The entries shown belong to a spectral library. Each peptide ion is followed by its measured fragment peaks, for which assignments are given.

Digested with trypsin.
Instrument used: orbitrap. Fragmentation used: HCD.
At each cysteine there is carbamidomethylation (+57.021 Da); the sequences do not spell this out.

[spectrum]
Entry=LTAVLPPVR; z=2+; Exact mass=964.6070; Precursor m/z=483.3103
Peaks
120.081 : 34
129.102 : 23
130.086 : 19
136.076 : 16
143.118 : 13 int(AV-28)
147.113 : 36
152.107 : 10
157.134 : 18
171.113 : 11 int(AV)
173.129 : 16
175.119 : 20 y1
185.128 : 9
187.144 : 25 a2
197.129 : 28 b2-18
201.124 : 9
202.083 : 11
215.139 : 21 b2
226.466 : 33
230.076 : 9
234.650 : 9 y4^2
244.165 : 12
260.196 : 14
268.166 : 27 b3-18
272.161 : 14 int(TAV)
357.251 : 12 a4
359.206 : 9
385.246 : 19 b4
396.160 : 9
416.225 : 29
451.265 : 13 y4-17
468.293 : 100 y4
506.325 : 22
507.321 : 13
574.295 : 13
581.377 : 46 y5
680.444 : 29 y6
689.316 : 16
735.429 : 18
751.481 : 57 y7
852.534 : 11 y8
Match confidence: near certain, 99%

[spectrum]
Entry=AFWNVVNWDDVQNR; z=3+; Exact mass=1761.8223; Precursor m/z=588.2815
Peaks
120.081 : 46 F immonium
130.065 : 29
136.076 : 13
159.091 : 100 W immonium
170.061 : 8
175.119 : 10 y1
186.125 : 11 int(NV-28)
187.144 : 49
191.118 : 51 a2
214.118 : 17 int(NV)
215.139 : 8
219.113 : 14 b2
226.461 : 22
273.135 : 15 int(WN-28)
277.005 : 8
284.101 : 12
289.163 : 14 y2
301.128 : 36 int(WN)
400.196 : 22 y3-17
417.221 : 40 y3
442.095 : 7
458.199 : 14 y7-17^2
470.387 : 7
499.268 : 7 y4-17
516.287 : 37 y4
519.237 : 17 b4
573.279 : 9 y9^2
590.309 : 8 a5
601.280 : 14 b5-17
618.307 : 30 b5
631.317 : 57 y5
746.338 : 65 y6
764.346 : 7 y12-17^2
846.469 : 7
932.425 : 32 y7
961.509 : 23
962.499 : 8
1029.448 : 14 y8-17
1046.467 : 33 y8
1337.049 : 8
Match confidence: near certain, 99%

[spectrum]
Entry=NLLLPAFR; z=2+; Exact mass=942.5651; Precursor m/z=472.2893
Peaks
141.103 : 9 int(PA-28)
155.118 : 7
169.097 : 4 int(PA)
173.128 : 71
175.119 : 18 y1
183.113 : 14
199.180 : 4
200.139 : 93 a2
201.123 : 13
210.186 : 12
226.468 : 17
228.134 : 40 b2
245.642 : 6 y4^2
282.183 : 6 int(LPA)
294.785 : 4
305.164 : 3 y2-17
312.230 : 4
324.194 : 3 b3-17
333.187 : 14
341.218 : 27 b3
386.902 : 3
393.223 : 3 y3
432.256 : 29
445.777 : 3
490.276 : 92 y4
586.336 : 4 y5-17
603.361 : 66 y5
686.455 : 8
716.442 : 100 y6
743.476 : 84
839.507 : 15
845.455 : 6
846.448 : 4
Match confidence: near certain, 99%

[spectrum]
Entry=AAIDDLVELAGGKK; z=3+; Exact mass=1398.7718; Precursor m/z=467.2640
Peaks
102.055 : 6 E immonium
102.092 : 25
110.071 : 21
111.044 : 5
115.087 : 39 a2
119.049 : 100
120.081 : 18
123.117 : 6
129.054 : 14
129.102 : 38 y1-18
130.086 : 10 y1-17
133.086 : 26
135.080 : 20
136.075 : 11
143.081 : 21 b2
147.113 : 16 y1
151.074 : 4
157.134 : 16
159.112 : 6
175.119 : 6
185.129 : 5
186.123 : 10
187.143 : 4
201.123 : 6
211.142 : 4
223.096 : 5
229.117 : 12
321.181 : 5
344.145 : 24 int(IDD)
363.020 : 5
364.024 : 5
389.250 : 14 y4
415.229 : 4
429.237 : 4
450.238 : 5
460.289 : 20 y5
573.369 : 11 y6
702.411 : 28 y7
801.487 : 21 y8
1144.600 : 5 y11
Match confidence: near certain, 99%

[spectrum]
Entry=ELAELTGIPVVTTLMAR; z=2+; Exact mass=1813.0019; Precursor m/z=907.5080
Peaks
102.055 : 5 a1
120.081 : 4
169.133 : 7 int(PV-28)
175.119 : 5 y1
197.128 : 10 int(PV)
201.086 : 19 int(AE)
215.138 : 17 a2
225.123 : 3 b2-18
243.133 : 16 b2
244.165 : 3
266.149 : 5
268.165 : 4 int(GIP)
280.166 : 4
296.161 : 7 b3-18
314.170 : 18 b3
326.169 : 3 int(ELT-18)
344.179 : 3 int(ELT)
383.190 : 4
397.203 : 3
401.202 : 4 int(ELTG)
415.217 : 5 a4
425.202 : 8 b4-18
443.212 : 9 b4
454.225 : 3
511.279 : 3
528.304 : 3 a5
556.298 : 3 b5
583.268 : 3
601.286 : 3
678.349 : 3
692.371 : 4 y6
696.356 : 5 b7-18
714.369 : 6 b7
791.441 : 4 y7
987.562 : 100 y9
1100.645 : 7 y10
1157.667 : 22 y11
1258.717 : 26 y12
1371.802 : 9 y13
1500.832 : 4 y14
Match confidence: near certain, 99%

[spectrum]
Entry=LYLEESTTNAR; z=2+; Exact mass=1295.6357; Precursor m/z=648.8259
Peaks
120.081 : 6
129.102 : 2
136.076 : 71 Y immonium
147.113 : 6
175.119 : 8 y1
215.138 : 11 int(LE-28)
227.175 : 7
243.134 : 13 int(LE)
249.133 : 4
249.159 : 100 a2
259.092 : 2 int(EE)
277.154 : 60 b2
287.133 : 2 int(TNA)
310.176 : 8
340.259 : 2
343.169 : 2 y3-17
360.196 : 2 y3
372.175 : 6 int(LEE)
390.239 : 3 b3
406.197 : 3 int(YLE)
461.246 : 7 y4
562.296 : 11 y5
760.354 : 7 y7-18
778.368 : 42 y7
843.654 : 2
889.393 : 7 y8-18
907.410 : 50 y8
1020.495 : 53 y9
1183.543 : 9
Match confidence: near certain, 99%